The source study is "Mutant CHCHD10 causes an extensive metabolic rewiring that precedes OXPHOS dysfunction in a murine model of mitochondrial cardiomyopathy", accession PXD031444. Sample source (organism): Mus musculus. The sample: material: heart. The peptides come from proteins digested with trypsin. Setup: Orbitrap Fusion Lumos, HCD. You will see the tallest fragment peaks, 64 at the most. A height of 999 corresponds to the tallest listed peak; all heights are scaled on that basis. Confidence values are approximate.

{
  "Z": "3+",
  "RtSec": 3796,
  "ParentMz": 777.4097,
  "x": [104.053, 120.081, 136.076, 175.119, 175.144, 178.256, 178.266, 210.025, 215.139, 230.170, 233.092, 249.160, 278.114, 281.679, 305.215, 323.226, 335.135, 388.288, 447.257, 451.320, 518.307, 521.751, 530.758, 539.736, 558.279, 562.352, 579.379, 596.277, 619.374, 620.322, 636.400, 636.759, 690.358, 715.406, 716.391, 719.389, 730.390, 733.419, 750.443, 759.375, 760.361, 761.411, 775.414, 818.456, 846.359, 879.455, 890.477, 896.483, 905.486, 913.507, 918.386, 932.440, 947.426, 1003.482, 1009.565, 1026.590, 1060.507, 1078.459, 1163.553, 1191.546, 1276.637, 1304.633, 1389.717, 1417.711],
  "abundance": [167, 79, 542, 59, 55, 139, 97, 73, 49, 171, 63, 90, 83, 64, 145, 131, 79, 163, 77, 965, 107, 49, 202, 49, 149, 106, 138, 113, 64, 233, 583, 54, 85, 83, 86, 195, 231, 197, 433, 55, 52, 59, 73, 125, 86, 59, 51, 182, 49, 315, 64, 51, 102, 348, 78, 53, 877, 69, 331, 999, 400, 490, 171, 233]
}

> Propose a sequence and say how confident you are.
{"ITFRPDSADGMLLYNGQK(+304.21)": "99%"}

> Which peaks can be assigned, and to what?
M immonium at 104.053 | F immonium at 120.081 | Y immonium at 136.076 | b2 at 215.139 | YN internal at 278.114 | y2-NH3^2 at 281.679 | tag ion at 305.215 | YNG internal at 335.135 | y1 at 451.320 | b4 at 518.307 | b10-H2O^2 at 521.751 | b10^2 at 530.758 | y2-NH3 at 562.352 | y2 at 579.379 | b11^2 at 596.277 | y3-NH3 at 619.374 | y3 at 636.400 | b6 at 730.390 | y4-NH3 at 733.419 | y4 at 750.443 | y5-NH3 at 896.483 | y5 at 913.507 | b9 at 1003.482 | y6-NH3 at 1009.565 | y6 at 1026.590 | b10 at 1060.507 | a11 at 1163.553 | b11 at 1191.546 | a12 at 1276.637 | b12 at 1304.633 | a13 at 1389.717 | b13 at 1417.711

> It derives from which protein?
Basement membrane-specific heparan sulfate proteoglycan core protein (Hspg2, Q05793), residues 3011 to 3028.

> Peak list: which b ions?
b2, b4, b6, b9, b10, b11, b12 and b13.

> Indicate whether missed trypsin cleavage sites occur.
No, none.